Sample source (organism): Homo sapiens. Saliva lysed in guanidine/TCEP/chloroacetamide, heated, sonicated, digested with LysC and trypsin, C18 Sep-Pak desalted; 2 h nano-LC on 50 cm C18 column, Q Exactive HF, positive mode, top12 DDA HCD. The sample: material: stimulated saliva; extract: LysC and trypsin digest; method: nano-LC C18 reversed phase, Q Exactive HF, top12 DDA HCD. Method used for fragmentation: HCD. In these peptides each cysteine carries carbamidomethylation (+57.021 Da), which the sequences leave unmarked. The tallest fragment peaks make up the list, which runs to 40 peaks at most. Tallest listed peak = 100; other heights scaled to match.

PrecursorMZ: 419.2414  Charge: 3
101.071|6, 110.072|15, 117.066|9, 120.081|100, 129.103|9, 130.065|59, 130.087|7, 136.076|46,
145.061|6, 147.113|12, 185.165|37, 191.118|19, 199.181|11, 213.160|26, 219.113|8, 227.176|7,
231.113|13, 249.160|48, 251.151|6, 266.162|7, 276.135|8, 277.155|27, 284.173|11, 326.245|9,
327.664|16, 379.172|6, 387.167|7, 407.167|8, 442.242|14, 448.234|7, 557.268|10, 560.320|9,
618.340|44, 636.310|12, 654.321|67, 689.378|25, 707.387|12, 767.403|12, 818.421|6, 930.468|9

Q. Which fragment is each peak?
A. 147.113 = y1 +K | 442.242 = y4 +GHT | 557.268 = y5 +D | 654.321 = y6 +P | 327.664 = y6 2+ | 767.403 = y7 +I | 930.468 = y8 +Y | 213.160 = b2 +VL | 326.245 = b3 +I | 129.103 = y1-H2O | 130.087 = y1-NH3 | 636.310 = y6-H2O | 185.165 = a2 | 407.167 = int PDGH | 110.072 = imm. H | 136.076 = imm. Y

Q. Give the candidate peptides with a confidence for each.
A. VLIYIPDGHTK 98%

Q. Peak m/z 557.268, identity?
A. The peak at m/z 557.268 is the ion y5, which here means the last 5 residues (DGHTK), charge 1+.